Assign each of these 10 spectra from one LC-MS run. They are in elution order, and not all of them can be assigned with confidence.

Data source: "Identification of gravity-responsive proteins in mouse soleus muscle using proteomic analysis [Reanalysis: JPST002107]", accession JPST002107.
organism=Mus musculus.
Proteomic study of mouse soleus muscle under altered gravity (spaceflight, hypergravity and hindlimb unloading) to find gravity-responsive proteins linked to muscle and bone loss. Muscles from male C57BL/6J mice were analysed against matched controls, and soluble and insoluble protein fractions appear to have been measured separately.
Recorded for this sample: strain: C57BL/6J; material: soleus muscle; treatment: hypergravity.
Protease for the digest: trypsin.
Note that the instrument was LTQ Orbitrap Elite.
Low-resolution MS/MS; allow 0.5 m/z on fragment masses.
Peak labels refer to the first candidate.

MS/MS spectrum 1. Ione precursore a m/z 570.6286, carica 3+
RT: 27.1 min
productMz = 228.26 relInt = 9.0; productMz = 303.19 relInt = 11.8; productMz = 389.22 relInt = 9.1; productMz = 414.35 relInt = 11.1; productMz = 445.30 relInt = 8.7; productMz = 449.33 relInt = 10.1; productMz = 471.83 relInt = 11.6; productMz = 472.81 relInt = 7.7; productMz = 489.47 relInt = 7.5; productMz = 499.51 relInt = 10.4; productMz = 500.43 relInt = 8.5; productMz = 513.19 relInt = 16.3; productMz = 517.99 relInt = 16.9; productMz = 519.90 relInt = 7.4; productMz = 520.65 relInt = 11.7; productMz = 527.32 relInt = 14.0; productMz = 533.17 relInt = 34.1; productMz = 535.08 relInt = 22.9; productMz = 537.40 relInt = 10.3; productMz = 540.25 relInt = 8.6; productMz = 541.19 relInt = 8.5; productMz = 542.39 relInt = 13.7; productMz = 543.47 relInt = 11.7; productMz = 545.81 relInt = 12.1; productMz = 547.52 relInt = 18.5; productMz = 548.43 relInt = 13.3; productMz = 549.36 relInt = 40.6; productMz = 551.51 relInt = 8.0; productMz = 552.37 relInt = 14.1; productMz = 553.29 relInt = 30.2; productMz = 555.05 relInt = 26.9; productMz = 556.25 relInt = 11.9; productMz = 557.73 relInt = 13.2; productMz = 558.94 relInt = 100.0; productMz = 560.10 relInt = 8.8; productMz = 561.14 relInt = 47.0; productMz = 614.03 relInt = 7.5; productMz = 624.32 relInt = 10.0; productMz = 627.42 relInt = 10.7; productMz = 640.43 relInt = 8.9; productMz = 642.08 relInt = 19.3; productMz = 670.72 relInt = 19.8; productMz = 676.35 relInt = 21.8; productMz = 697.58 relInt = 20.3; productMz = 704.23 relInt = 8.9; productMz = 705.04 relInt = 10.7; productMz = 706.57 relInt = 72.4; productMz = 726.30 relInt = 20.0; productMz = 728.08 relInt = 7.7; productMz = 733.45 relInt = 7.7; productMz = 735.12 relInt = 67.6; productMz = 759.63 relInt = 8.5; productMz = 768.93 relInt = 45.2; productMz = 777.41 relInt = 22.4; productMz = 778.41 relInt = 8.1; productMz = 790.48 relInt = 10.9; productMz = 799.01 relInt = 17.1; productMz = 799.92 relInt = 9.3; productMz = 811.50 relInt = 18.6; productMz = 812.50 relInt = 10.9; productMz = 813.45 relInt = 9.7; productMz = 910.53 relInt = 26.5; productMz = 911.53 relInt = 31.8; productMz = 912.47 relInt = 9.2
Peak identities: 303.19 (y2), 676.35 (y5), 777.41 (y6), 389.22 (y6 2+), 535.08 (y8 2+), 642.08 (y10 2+), 706.57 (y11 2+), 799.01 (y12 2+), 533.17 (y12 3+), 517.99 (b8 2+), 624.32 (b5-H2O), 778.41 (y6 13C)
Interpretation: IK[Carbamidomethyl]ELTYQTEEDRK
P(correct): 0.45
Alternatives: IKE[Carbamidomethyl]LTYQTEEDRK (0.20); [Carbamidomethyl]-IKELTYQTEEDRK (0.05)
Too few site-determining ions to place the modification firmly.

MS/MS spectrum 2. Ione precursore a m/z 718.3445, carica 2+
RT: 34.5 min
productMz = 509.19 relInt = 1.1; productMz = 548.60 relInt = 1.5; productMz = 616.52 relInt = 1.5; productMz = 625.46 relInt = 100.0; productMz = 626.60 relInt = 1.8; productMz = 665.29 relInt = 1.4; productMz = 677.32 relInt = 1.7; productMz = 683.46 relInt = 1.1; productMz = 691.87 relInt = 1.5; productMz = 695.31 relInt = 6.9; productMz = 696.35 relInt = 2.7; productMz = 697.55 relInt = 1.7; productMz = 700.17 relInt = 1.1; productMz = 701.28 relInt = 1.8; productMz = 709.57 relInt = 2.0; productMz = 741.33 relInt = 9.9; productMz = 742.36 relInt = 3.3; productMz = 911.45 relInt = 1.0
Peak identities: 741.33 (y7), 625.46 (y13 2+), 695.31 (b8), 709.57 (prec-H2O 2+), 696.35 (b8 13C), 742.36 (y7 13C)
Interpretation: GEPGPSGLP[Oxidation]GPP[Oxidation]GER
P(correct): 0.30

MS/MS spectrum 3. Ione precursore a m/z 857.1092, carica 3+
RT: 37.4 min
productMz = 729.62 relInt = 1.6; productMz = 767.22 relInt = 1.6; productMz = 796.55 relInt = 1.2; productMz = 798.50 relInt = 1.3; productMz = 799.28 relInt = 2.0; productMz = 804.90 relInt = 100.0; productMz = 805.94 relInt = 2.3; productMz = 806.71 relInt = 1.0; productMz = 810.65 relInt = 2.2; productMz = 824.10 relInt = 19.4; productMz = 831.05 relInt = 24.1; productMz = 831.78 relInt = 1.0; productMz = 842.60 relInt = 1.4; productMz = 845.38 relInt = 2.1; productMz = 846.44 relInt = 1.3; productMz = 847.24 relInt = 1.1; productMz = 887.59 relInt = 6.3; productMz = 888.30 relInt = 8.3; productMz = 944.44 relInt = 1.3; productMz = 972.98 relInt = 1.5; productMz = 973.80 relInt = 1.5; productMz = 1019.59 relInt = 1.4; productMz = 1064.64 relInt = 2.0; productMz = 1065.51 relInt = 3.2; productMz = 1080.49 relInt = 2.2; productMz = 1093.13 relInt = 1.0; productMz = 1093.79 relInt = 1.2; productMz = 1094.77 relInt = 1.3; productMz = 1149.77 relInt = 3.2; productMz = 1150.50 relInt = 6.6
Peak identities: none
Interpretation: not identified

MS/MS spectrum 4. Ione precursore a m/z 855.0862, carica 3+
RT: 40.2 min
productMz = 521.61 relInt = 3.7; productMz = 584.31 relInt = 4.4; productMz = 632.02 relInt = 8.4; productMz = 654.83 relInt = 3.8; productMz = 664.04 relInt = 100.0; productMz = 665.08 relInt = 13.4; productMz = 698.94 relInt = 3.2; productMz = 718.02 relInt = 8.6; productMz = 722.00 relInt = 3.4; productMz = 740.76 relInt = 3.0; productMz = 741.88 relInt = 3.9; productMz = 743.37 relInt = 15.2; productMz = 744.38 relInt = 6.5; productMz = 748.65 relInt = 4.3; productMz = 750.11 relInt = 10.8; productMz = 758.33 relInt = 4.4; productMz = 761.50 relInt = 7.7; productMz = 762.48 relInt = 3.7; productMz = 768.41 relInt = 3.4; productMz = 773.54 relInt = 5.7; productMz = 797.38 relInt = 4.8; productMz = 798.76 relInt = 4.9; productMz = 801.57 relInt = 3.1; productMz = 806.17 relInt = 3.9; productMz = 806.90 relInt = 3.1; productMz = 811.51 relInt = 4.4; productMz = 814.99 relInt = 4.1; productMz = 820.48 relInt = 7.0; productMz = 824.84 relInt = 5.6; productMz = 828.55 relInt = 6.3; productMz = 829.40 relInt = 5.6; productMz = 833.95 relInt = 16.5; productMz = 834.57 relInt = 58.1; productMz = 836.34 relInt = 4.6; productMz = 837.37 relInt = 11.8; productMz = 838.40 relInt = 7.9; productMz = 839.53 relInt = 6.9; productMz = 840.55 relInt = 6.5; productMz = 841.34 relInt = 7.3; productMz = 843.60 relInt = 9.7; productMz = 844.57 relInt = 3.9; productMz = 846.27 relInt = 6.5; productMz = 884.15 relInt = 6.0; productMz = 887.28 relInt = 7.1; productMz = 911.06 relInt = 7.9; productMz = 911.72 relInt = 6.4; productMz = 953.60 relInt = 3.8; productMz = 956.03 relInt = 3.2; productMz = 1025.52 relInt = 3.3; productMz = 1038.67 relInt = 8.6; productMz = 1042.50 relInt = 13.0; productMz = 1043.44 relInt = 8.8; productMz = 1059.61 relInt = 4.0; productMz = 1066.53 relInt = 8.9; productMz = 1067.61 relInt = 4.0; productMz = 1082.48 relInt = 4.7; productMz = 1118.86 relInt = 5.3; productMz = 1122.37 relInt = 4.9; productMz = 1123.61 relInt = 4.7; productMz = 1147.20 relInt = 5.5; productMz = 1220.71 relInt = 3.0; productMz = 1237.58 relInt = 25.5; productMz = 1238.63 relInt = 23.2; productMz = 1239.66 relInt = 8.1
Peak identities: none
Interpretation: unidentified

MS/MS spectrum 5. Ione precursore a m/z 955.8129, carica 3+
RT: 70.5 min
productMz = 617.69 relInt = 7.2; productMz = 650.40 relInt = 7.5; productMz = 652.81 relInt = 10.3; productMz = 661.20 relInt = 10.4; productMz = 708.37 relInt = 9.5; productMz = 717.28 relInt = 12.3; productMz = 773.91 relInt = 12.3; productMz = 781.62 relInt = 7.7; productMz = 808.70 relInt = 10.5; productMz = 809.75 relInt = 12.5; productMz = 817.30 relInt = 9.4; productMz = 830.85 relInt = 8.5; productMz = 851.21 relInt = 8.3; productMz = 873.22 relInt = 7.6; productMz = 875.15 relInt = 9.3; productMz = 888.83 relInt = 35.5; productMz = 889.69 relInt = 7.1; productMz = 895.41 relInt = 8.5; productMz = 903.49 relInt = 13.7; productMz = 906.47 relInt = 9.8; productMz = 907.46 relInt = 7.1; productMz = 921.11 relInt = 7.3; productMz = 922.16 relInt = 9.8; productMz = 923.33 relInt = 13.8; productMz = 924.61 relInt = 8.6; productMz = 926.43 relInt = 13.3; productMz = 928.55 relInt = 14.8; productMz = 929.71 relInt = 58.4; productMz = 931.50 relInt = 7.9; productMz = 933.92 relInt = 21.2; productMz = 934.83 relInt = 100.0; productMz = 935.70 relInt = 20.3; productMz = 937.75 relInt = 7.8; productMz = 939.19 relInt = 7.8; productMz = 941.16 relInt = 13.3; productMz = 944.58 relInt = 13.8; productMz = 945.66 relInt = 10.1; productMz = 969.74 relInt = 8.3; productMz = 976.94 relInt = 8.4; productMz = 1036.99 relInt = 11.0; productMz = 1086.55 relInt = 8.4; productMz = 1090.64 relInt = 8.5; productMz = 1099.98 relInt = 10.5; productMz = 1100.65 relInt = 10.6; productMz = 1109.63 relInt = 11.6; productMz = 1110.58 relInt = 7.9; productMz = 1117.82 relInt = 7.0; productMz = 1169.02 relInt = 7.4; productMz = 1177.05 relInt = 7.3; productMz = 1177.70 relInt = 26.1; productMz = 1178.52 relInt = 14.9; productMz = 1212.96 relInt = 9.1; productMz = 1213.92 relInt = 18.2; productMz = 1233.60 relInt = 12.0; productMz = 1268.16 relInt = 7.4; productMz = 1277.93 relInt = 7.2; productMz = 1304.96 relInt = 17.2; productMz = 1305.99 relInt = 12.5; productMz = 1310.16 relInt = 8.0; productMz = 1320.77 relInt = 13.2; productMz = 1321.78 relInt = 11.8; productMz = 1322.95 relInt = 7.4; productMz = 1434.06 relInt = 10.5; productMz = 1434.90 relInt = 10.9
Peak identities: 1233.60 (y10), 617.69 (y10 2+), 1304.96 (y11), 888.83 (y15 2+), 1177.05 (y20 2+), 1212.96 (y21 2+), 650.40 (b6), 906.47 (b8), 1090.64 (b10), 1320.77 (b12), 661.20 (b12 2+), 781.62 (b14 2+), 817.30 (b15 2+), 717.28 (y12 2+ or b13 2+), 907.46 (b8 13C), 1305.99 (y11 13C), 1321.78 (b12 13C)
Interpretation: ALQEAHQQALDDLQAEEDK[Carbamidomethyl]VNTLTK
P(correct): 0.30
Alternatives: ALQEAHQQALDDLQAEED[Carbamidomethyl]KVNTLTK (0.20); ALQEAHQQALDDLQAEE[Carbamidomethyl]DKVNTLTK (0.15); ALQEAHQQALDDLQAE[Carbamidomethyl]EDKVNTLTK (0.05)
Too few site-determining ions to place the modification firmly.

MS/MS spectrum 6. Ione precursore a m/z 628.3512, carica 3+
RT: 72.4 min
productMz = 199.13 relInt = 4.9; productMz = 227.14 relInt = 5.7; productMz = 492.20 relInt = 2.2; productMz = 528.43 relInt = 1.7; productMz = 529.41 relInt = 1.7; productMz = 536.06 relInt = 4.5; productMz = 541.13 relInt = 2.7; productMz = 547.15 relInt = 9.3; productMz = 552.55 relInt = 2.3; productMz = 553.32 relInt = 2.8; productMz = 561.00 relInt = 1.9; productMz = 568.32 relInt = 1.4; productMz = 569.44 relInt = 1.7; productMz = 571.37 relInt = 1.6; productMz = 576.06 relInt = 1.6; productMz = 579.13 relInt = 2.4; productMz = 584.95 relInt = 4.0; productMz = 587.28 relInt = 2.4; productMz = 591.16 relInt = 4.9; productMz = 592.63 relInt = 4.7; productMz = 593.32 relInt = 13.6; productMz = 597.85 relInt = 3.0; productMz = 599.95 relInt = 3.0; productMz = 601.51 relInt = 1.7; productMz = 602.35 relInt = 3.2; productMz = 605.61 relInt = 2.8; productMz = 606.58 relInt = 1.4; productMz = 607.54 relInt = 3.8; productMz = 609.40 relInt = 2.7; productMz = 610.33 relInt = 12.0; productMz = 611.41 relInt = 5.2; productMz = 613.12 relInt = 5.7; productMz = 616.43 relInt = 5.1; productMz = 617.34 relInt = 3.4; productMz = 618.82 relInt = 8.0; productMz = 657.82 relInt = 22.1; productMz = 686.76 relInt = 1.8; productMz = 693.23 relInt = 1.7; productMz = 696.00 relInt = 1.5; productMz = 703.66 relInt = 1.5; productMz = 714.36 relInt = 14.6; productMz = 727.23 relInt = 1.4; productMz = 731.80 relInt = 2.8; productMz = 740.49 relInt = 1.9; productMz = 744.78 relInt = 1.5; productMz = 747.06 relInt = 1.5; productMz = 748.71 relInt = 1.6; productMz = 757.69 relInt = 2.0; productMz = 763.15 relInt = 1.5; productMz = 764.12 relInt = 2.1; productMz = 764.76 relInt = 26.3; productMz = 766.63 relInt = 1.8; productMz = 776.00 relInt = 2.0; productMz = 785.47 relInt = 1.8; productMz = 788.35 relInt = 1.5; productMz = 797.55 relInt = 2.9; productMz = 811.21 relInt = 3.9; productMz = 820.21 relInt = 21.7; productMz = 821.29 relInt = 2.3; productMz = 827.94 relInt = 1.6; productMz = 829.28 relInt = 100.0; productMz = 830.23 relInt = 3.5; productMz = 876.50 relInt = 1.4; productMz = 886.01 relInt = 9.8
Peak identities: none
Interpretation: no peptide assigned

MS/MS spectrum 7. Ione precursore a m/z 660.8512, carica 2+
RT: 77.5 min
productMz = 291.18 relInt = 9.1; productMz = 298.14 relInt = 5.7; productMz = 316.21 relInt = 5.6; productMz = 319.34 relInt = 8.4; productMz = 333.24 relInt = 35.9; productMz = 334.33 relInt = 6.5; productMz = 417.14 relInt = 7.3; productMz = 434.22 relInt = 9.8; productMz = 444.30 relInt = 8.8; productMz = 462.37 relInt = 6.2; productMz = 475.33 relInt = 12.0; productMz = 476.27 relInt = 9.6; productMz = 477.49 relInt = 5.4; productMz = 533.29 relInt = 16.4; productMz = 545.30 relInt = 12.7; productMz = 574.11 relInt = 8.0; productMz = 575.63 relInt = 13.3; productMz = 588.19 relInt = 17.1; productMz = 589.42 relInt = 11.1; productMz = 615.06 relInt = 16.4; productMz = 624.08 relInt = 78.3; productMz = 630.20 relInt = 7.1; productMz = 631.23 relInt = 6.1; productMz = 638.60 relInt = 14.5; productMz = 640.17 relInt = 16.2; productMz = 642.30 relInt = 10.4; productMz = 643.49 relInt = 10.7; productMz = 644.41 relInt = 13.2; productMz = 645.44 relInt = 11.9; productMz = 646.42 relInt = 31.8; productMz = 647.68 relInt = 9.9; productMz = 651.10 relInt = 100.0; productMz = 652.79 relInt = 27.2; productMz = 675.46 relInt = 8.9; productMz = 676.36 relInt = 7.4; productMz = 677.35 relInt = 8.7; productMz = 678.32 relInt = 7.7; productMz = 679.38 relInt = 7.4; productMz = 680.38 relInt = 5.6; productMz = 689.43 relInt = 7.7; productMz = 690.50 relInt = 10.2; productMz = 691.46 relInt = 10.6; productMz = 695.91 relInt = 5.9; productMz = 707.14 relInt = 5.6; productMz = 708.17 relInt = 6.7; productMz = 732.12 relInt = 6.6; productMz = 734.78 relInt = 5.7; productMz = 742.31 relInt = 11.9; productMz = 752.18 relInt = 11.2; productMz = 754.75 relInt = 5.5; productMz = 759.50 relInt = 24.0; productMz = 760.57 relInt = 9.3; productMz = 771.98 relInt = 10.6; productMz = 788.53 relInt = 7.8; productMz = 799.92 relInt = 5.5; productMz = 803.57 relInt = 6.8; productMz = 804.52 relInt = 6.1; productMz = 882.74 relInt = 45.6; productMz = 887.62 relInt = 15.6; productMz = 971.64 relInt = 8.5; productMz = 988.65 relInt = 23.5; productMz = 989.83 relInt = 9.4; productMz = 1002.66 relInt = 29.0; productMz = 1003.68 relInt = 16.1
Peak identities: 333.24 (y2), 462.37 (y3), 533.29 (y4), 646.42 (y5), 759.50 (y6), 887.62 (y7), 1002.66 (y8), 575.63 (y9 2+), 319.34 (b2), 434.22 (b3), 675.46 (b5), 788.53 (b6), 988.65 (b8), 316.21 (y2-NH3), 417.14 (b3-NH3), 545.30 (b4-NH3), 971.64 (b8-NH3), 291.18 (a2), 444.30 (y3-H2O or y7 2+), 760.57 (y6 13C), 989.83 (b8 13C), 1003.68 (y8 13C)
Interpretation: [Carbamidomethyl]-NFDKILAEWK
P(correct): 0.85
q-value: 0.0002

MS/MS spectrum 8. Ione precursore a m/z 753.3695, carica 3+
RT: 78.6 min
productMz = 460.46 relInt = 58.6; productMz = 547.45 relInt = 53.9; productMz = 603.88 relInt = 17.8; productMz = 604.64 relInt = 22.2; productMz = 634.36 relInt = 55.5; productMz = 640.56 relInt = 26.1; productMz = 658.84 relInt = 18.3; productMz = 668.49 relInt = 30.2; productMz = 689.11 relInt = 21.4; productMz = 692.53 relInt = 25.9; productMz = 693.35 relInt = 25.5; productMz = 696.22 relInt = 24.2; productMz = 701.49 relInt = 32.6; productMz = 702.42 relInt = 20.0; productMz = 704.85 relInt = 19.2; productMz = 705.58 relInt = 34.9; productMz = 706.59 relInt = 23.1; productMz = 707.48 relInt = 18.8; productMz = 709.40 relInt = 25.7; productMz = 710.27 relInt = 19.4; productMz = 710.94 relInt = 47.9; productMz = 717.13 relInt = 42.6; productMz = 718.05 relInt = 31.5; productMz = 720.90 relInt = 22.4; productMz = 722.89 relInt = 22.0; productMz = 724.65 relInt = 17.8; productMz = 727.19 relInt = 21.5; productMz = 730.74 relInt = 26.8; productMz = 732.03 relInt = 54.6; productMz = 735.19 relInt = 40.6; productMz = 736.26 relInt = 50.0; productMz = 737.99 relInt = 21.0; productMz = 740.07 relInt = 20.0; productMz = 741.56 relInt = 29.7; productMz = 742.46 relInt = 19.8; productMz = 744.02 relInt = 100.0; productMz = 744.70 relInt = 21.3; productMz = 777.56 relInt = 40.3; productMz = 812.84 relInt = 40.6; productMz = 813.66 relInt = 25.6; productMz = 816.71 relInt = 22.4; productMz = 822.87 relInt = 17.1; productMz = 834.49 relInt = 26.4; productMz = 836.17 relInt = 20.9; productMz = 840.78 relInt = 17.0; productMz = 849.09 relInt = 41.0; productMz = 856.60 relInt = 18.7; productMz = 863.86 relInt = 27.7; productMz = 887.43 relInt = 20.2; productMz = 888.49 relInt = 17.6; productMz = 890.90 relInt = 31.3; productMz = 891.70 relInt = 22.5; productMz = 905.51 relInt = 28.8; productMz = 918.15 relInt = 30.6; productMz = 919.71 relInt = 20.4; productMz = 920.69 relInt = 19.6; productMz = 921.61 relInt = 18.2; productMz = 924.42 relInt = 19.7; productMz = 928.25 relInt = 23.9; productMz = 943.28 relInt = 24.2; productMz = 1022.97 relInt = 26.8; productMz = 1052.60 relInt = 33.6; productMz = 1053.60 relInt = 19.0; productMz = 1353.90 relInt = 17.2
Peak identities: none
Interpretation: no reliable match

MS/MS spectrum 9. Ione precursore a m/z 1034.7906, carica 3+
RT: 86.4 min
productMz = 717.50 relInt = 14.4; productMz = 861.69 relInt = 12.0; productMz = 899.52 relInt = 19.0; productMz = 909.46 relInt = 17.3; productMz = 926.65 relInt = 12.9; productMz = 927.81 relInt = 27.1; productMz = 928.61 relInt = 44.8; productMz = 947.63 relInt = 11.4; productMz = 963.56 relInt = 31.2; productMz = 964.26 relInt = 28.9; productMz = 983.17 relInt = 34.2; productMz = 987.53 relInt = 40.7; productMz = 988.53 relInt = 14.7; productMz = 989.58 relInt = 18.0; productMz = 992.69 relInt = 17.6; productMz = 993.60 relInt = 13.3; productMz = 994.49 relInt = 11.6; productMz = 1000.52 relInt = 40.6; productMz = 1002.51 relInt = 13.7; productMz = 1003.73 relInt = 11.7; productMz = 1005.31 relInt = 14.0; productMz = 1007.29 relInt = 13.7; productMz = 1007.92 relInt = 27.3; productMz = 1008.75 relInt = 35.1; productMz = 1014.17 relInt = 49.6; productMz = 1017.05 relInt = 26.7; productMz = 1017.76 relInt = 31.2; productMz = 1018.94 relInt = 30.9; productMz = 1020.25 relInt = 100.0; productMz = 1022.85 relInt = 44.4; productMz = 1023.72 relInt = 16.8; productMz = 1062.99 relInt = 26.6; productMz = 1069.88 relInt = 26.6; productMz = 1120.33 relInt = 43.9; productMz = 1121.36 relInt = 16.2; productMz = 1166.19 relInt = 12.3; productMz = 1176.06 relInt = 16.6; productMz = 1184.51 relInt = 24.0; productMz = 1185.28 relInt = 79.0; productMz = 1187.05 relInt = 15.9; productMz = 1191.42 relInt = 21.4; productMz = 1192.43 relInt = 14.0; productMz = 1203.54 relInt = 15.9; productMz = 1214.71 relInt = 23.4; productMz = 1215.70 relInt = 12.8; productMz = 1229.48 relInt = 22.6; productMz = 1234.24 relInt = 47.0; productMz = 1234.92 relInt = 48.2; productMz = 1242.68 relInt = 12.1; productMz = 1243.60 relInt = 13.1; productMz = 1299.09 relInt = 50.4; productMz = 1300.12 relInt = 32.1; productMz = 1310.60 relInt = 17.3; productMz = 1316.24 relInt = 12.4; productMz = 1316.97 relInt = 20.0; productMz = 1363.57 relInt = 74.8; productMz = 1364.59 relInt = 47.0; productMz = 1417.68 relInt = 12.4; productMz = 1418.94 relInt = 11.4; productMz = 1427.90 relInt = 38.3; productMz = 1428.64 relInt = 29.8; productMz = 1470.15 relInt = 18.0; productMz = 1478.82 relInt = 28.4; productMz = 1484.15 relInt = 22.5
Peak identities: 1214.71 (y10), 899.52 (y15 2+), 927.81 (y16 2+), 963.56 (y17 2+), 1020.25 (y18 2+), 1069.88 (y19 2+), 1120.33 (y20 2+), 1184.51 (y21 2+), 1234.24 (y22 2+), 1299.09 (y23 2+), 1363.57 (y24 2+), 1427.90 (y25 2+), 1478.82 (b26 2+), 1215.70 (y10 13C)
Interpretation: M[Oxidation]TEEEVETVLAGHEDSN[Deamidated]GC[Carbamidomethyl]INYEAFLK
P(correct): 0.75
Alternatives: M[Oxidation]TEEEVETVLAGHEDSNGC[Carbamidomethyl]IN[Deamidated]YEAFLK (0.20)
Too few site-determining ions to place the modification firmly.
Protein match: Myosin light chain 6B (Myl6b, Q8CI43)

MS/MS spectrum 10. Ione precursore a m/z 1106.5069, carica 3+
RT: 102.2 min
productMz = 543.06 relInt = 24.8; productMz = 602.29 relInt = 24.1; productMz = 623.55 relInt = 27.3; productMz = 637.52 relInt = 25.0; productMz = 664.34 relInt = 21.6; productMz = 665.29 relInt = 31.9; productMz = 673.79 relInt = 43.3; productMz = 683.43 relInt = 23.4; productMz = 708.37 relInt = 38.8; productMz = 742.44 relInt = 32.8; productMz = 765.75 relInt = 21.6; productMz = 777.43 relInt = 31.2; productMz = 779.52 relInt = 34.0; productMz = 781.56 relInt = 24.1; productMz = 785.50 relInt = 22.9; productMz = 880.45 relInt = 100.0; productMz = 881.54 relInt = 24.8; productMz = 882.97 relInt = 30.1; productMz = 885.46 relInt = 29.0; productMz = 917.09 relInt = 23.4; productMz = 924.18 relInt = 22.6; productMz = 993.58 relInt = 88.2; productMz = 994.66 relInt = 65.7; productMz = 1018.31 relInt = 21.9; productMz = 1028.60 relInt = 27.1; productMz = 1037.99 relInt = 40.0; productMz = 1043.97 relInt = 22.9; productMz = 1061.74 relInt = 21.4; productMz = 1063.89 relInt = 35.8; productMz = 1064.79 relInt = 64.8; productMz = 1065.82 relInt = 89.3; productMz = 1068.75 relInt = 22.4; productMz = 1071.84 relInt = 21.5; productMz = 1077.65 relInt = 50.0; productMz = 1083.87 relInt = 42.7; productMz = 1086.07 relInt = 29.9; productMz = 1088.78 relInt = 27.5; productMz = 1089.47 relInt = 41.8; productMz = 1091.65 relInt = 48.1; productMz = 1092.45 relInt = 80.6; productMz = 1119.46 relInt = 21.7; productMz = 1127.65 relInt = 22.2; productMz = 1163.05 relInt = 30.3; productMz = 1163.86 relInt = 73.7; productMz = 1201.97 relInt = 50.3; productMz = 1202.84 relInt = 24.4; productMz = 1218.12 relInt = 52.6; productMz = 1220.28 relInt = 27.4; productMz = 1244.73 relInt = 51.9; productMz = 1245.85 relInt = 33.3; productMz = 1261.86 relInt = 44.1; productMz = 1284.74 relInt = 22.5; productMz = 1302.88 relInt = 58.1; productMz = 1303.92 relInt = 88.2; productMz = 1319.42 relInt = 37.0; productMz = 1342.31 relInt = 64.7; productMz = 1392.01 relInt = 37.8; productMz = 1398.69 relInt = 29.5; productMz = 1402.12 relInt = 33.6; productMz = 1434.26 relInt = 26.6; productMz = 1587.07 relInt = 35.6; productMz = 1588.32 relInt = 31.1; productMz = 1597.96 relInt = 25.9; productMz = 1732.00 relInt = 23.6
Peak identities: 637.52 (y5), 708.37 (y6), 779.52 (y7), 880.45 (y8), 993.58 (y9), 1064.79 (y10), 1201.97 (y11), 1302.88 (y12), 1402.12 (y13), 1587.07 (y15), 1086.07 (y21 2+), 1732.00 (b16), 1127.65 (b21 2+), 1163.05 (b22 2+), 1392.01 (b27 2+), 1284.74 (y12-H2O), 683.43 (b5-H2O), 885.46 (b7-NH3), 1028.60 (b9-H2O or y20 2+), 881.54 (y8 13C), 994.66 (y9 13C), 1202.84 (y11 13C)
Interpretation: M[Oxidation]ETYC[Carbamidomethyl]NSGSTDT[Dehydrated]SSVINAVTHALTAATPYTR
P(correct): 0.10
Alternatives: M[Oxidation]ETYC[Carbamidomethyl]NSGSTDTSS[Dehydrated]VINAVTHALTAATPYTR (0.10); M[Oxidation]ETYC[Carbamidomethyl]NSGSTDTS[Dehydrated]SVINAVTHALTAATPYTR (0.10); M[Oxidation]ETYC[Carbamidomethyl]NSGSTD[Dehydrated]TSSVINAVTHALTAATPYTR (0.05)
Too few site-determining ions to place the modification firmly.